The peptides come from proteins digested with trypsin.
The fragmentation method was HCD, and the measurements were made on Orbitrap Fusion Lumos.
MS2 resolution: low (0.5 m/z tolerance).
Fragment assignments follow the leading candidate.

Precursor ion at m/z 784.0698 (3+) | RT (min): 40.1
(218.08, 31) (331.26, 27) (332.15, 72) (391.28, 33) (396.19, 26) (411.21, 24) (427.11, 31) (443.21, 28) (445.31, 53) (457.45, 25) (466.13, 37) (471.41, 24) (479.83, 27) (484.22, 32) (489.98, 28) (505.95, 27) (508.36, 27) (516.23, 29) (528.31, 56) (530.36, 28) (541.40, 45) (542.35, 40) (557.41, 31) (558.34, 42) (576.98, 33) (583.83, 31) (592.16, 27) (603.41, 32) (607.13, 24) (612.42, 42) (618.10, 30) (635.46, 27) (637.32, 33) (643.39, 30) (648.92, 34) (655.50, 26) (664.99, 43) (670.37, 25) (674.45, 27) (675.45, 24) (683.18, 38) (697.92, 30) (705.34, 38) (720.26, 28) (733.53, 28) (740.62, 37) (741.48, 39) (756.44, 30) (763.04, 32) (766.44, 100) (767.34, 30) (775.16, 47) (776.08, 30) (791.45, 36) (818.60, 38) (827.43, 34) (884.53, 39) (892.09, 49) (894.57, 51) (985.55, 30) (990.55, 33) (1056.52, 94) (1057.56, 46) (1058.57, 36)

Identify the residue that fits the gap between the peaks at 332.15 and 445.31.
Peak-to-peak difference 113.16; matches leucine or isoleucine (L/I), residue mass 113.08.

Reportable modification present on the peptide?
Yes, report oxidation on M11.

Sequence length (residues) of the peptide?
Residues: 25.

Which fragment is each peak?
218.08 y2 +AK | 331.26 y3 +I | 541.40 y5 +PI | 612.42 y6 +A | 740.62 y8 +GA | 827.43 y9 +S | 884.53 y10 +G | 985.55 y11 +T | 332.15 b3 +DTD | 445.31 b4 +L | 558.34 b5 +L | 705.34 b6 +F | 818.60 b7 +L | 990.55 b9 +TA | 643.39 y15-H2O++ | 674.45 b14-H2O++

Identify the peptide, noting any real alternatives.
  DTDLLFLTAGM(ox)GGGTGSGAAPIIAK (0.99)

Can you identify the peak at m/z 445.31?
That peak, m/z 445.31, is b4: the first 4 residues (DTDL), charge 1+.

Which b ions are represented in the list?
b3, b4, b5, b6, b7 and b9.